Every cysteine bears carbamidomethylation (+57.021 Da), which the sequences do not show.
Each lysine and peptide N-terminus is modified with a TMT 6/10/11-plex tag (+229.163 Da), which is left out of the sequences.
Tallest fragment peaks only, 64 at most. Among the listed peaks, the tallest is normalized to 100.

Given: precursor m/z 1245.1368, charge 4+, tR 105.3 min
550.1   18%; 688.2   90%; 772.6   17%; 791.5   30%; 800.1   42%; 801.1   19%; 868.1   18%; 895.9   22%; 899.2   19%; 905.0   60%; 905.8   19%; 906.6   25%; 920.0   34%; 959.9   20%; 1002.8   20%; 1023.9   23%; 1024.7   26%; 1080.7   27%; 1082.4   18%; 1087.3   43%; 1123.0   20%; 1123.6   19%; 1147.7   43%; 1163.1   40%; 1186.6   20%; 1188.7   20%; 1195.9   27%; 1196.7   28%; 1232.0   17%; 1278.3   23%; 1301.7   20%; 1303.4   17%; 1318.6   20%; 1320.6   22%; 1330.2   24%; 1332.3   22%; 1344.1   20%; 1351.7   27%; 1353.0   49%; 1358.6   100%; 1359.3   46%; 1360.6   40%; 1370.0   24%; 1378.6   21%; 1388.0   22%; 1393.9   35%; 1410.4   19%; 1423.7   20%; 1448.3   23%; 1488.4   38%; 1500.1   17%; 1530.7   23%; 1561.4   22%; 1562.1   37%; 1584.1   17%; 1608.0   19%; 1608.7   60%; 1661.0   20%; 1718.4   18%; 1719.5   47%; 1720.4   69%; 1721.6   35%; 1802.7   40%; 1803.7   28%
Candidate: SFNIVDIKPANMEELTEVITAAEFHPNSCNTFVYSSSK (99%)
Modifications: only the fixed ones
Elemental formula: C213[13C]12H349N50[15N]3O69S2
Precursor mass error: -0.1 ppm
Intensity explained: 33%
Taxon: Mus musculus
Annotation: 550.1 [y3]; 688.2 [b8 2+]; 772.6 [b10 2+]; 800.1 [y5]; 801.1 [y5 iso1]; 899.2 [y6]; 905.0 [b6]; 906.6 [y22 3+]; 1023.9 [b14 2+]; 1147.7 [y8]; 1188.7 [y19 2+]; 1301.7 [b19 2+]; 1320.6 [y31 3+]; 1359.3 [y22 2+]; 1378.6 [b21-H2O 2+]; 1388.0 [b21 2+]; 1530.7 [y25 2+]; 1561.4 [b24 2+]; 1661.0 [y27 2+]; 1719.5 [y13]

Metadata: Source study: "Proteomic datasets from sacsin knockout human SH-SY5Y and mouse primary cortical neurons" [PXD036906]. The sample was prepared from Mus musculus. Proteins were proteolysed with trypsin. MS2 fragmentation method: CID. Low-resolution MS/MS; allow 0.5 m/z on fragment masses.